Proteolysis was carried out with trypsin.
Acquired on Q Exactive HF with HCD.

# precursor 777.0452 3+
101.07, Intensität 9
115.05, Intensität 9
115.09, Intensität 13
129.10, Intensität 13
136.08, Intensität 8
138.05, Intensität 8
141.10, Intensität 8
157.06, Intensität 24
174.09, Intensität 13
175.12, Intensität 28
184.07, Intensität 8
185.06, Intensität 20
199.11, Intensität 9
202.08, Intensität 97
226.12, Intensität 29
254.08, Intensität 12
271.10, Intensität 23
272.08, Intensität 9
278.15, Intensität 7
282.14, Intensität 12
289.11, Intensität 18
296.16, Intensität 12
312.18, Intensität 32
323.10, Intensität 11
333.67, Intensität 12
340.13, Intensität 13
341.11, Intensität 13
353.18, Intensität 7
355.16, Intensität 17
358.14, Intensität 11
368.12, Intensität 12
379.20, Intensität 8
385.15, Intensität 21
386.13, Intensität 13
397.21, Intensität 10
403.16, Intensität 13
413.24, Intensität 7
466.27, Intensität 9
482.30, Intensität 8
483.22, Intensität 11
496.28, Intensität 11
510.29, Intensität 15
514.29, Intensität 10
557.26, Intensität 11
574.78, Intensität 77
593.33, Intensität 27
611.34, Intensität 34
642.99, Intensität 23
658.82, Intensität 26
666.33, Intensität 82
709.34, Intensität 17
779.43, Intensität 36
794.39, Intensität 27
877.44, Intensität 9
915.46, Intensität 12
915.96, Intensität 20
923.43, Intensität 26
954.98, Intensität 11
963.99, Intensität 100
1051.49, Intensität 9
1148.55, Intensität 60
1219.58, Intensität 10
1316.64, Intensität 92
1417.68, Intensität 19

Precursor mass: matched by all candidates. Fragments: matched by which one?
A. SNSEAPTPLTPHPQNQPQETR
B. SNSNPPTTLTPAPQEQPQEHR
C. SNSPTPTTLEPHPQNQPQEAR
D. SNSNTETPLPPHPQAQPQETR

(B)
b and y ions that find a matching peak: 4 for A, 19 for B, 3 for C and 5 for D.

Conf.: 0.99
Identified fragments:
  101.07 immonium Q
  174.09 a2
  175.12 y1
  184.07 b2-H2O
  185.06 b2-NH3
  199.11 internal PT
  202.08 b2
  226.12 internal PQ
  271.10 b3-H2O
  272.08 b3-NH3
  278.15 internal PPT-H2O
  289.11 b3
  296.16 internal PPT
  312.18 y2
  333.67 y5++
  355.16 internal PQE
  385.15 b4-H2O
  386.13 b4-NH3
  397.21 internal PPTT
  403.16 b4
  413.24 internal PTTL
  483.22 internal PQEQ
  510.29 internal PPTTL
  514.29 internal PTTLT
  574.78 y9++
  611.34 internal PPTTLT
  658.82 y11++
  666.33 y5
  709.34 y12++
  794.39 y6
  915.46 y16++
  915.96 y16++ iso1
  923.43 y7
  954.98 y17-H2O++
  963.99 y17++
  1051.49 y8
  1148.55 y9
  1219.58 y10
  1316.64 y11
  1417.68 y12